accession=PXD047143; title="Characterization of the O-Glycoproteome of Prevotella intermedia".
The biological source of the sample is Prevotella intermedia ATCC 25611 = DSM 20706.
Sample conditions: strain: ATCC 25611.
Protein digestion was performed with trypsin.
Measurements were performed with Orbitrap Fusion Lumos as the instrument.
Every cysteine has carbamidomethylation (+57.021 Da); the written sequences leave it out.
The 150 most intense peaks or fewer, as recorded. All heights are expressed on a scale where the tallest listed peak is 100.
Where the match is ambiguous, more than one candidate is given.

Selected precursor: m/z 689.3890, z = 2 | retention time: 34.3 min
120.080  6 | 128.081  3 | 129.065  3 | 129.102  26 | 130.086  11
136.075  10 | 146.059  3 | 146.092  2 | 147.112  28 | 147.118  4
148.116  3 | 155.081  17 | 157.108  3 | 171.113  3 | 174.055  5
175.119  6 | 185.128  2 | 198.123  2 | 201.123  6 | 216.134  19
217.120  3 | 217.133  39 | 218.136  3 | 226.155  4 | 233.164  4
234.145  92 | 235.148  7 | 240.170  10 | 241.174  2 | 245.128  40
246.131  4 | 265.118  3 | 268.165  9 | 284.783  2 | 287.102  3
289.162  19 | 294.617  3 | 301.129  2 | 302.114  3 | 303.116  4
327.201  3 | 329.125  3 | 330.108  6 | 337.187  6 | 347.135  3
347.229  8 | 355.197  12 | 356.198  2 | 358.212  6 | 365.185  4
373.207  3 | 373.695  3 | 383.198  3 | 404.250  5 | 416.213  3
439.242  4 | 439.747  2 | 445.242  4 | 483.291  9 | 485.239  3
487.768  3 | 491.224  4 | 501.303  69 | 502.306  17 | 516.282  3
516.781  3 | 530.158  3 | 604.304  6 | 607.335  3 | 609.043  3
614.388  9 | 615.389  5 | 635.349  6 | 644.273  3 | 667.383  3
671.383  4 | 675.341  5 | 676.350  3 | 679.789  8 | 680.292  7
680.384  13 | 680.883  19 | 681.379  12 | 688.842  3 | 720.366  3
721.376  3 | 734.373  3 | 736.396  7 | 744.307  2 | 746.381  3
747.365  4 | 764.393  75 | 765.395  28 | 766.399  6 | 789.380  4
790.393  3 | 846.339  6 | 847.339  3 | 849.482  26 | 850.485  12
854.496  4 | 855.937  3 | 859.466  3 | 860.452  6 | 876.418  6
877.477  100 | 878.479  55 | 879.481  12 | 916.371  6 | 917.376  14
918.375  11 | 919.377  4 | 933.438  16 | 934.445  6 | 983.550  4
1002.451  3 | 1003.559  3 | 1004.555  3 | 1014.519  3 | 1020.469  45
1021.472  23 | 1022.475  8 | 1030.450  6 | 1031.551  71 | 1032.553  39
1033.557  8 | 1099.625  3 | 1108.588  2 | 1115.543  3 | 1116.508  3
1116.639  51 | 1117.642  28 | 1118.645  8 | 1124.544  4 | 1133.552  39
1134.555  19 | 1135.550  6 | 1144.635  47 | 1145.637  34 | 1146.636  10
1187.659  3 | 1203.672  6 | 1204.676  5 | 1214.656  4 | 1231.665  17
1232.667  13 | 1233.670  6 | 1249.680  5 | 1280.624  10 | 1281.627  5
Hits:
  RLTYTELPGISK 99%
Modified residues: none | Elemental formula: C62H104N16O19 | Monoisotopic mass: 1376.7664 Da | Precursor error: -2.1 ppm | Explained intensity: 67% | Measured neutral mass: 1376.763 Da | Stretches of unproven order: R1-L2, T3-T5
Peak annotations: 877.477 is b7, 234.145 is y2, 764.393 is b6, 1031.551 is b9, 501.303 is y5, 878.479 is b7 13C, 1116.639 is a10, 1144.635 is b10, 1032.553 is b9 13C, 1145.637 is b10 13C, 1117.642 is a10 13C, 147.112 is y1, 765.395 is b6 13C, 849.482 is a7, 129.102 is y1-H2O, 216.134 is y2-H2O, 680.883 is parent-NH3++, 1231.665 is b11, 155.081 is internal-PG, 502.306 is y5 13C, 680.384 is parent-H2O++, 1232.667 is b11 13C, 879.481 is b7 13C2, 681.379 is parent-NH3++ 13C, 355.197 is internal-PGIS, 850.485 is a7 13C, 130.086 is y1-NH3, 136.075 is immonium Y, 1146.636 is b10 13C2, 614.388 is y6, 483.291 is y5-H2O, 268.165 is internal-LPG, 347.229 is y3, 1118.645 is a10 13C2, 1033.557 is b9 13C2, 736.396 is a6, 235.148 is y2 13C, 1203.672 is a11, 635.349 is b5, 1233.670 is b11 13C2, 201.123 is internal-IS, 860.452 is b7-NH3, 766.399 is b6 13C2, 404.250 is y4, 1204.676 is a11 13C, 615.389 is y6 13C, 747.365 is b6-NH3, 439.242 is b7++, 607.335 is b11-H2O++, 487.768 is b8++, 1014.519 is b9-NH3, 265.118 is internal-TY, 516.781 is b9++ 13C, 1004.555 is a9 13C, 148.116 is y1 13C, 217.120 is y2-NH3, 516.282 is b9++, 1003.559 is a9, 746.381 is b6-H2O, 373.695 is b6-H2O++, 171.113 is internal-GI, 859.466 is b7-H2O, 439.747 is b7++ 13C, 1108.588 is y10, 356.198 is internal-PGIS 13C